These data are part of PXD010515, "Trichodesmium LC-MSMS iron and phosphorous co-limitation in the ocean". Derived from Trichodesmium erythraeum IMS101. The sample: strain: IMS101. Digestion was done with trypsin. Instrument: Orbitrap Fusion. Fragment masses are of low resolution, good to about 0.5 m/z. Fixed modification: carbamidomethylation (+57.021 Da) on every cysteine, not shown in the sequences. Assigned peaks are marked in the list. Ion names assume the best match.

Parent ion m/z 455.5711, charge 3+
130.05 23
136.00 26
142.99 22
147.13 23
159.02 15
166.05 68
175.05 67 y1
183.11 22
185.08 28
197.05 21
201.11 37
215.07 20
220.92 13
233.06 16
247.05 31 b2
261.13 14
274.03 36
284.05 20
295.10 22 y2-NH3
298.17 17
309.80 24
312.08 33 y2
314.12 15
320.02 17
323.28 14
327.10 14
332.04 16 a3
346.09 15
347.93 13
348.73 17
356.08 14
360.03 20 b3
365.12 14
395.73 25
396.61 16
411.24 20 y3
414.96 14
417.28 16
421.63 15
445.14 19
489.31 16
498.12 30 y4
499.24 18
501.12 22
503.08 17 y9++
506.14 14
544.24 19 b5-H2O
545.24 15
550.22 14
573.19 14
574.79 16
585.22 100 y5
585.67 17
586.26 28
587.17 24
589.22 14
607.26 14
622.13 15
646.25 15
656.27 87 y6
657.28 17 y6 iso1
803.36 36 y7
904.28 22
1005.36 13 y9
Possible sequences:
#1 VM(ox)LTTFASSVHR, confident, 99%
Modified residues: oxidation on M2
Molecular formula: C59H97N17O18S
Mass error: -0.3 ppm
Matched intensity: 35%
Bond coverage: 9 of 11
Protein: Ribonuclease J (rnj, Q118P1)
Neutral mass: 1363.691 Da
Order not shown by the fragments: V1-M2